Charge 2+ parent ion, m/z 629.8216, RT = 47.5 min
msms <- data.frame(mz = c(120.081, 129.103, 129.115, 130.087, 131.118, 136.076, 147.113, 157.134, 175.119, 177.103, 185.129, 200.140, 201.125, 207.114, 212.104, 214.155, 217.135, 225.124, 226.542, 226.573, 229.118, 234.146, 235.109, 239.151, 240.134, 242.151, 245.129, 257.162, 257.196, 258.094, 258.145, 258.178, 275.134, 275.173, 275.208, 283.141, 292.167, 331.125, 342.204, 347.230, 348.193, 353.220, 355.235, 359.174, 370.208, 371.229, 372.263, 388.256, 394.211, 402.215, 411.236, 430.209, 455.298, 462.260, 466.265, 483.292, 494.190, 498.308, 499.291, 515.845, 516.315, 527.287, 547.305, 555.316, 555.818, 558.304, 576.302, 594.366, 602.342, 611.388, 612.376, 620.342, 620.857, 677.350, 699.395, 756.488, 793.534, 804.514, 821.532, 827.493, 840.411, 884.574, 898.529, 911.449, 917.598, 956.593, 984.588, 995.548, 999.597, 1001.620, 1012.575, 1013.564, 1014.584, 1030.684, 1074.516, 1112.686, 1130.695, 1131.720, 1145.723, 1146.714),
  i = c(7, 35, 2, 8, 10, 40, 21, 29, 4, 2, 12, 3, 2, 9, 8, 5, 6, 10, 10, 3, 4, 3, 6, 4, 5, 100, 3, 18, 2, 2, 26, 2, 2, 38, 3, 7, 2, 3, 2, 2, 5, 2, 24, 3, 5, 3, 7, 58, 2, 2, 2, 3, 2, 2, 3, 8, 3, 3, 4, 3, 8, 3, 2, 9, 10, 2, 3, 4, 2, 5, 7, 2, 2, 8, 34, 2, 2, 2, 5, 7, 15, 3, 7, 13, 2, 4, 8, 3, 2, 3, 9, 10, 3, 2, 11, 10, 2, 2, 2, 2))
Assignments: 147.113 y1 | 234.146 y2 | 347.230 y3 | 462.260 y4 | 576.302 y5 | 677.350 y6 | 840.411 y7 | 911.449 y8 | 1074.516 y9 | 185.129 b2 | 348.193 b3 | 129.103 y1-H2O | 130.087 y1-NH3 | 157.134 a2 | 331.125 internal-TND | 494.190 internal-YTND | 136.076 immonium Y
Top hit: AIYAYTNDLSK
Conf.: 0.99
Close rivals: -
PTMs: none | Elemental formula: C57H87N13O19 | Calculated mass: 1257.6241 Da | Precursor error: +3.6 ppm | Explained intensity: 26% | Backbone bonds with an ion: 9 of 10 | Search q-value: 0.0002 | Protein match: Zn-dependent protease-like protein (Ferpe_1909, H9UEL5) | Position in protein: 65-75 | Species: Fervidobacterium pennivorans | Measured neutral mass: 1257.629 Da | Stretches of unproven order: A1-I2

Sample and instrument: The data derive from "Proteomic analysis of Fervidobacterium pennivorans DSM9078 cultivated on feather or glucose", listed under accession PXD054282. The sample was taken from Fervidobacterium pennivorans DSM 9078. Digest: trypsin. Instrument used: Orbitrap Exploris 480.